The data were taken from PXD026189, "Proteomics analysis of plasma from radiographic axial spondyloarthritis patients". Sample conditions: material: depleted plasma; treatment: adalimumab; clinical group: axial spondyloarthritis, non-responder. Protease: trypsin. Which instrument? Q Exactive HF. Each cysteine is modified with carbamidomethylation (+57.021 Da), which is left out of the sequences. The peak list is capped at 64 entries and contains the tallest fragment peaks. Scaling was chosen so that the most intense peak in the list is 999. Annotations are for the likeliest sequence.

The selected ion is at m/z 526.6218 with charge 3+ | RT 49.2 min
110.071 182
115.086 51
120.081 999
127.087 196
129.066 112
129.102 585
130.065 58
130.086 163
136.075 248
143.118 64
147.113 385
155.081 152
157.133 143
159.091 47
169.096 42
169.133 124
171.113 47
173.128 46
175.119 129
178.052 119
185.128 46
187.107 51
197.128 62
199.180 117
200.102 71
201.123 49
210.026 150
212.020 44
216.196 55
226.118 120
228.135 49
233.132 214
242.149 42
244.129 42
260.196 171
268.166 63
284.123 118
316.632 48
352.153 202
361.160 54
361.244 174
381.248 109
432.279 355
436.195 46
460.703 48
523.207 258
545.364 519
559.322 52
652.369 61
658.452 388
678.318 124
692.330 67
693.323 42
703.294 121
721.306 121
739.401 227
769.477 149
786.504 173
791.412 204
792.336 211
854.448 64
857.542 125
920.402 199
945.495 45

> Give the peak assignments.
110.071 imm. H
127.087 internal-GP-CO
129.066 b2+
129.102 y1-H2O+
130.086 y1-NH3+
147.113 y1+
155.081 internal-GP
157.133 internal-IA-CO
185.128 internal-IA
200.102 internal-AQ
226.118 b3+
242.149 internal-QL
260.196 y2+
352.153 b7-H2O++
361.160 b7++
361.244 y3+
432.279 y4+
460.703 b9++
523.207 b5+
545.364 y5+
658.452 y6+
703.294 b7-H2O+
721.306 b7+
769.477 y7-NH3+
786.504 y7+
792.336 b8+
857.542 y8+
920.402 b9+

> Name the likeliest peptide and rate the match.
AGPHCPTAQLIATLK
How sure: very high

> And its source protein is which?
Platelet factor 4 variant (PF4V1, P10720), residues 66 to 80 (other genes whose proteins hold it: 1).

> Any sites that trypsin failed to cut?
None.

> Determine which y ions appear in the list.
y1, y2, y3, y4, y5, y6, y7 and y8.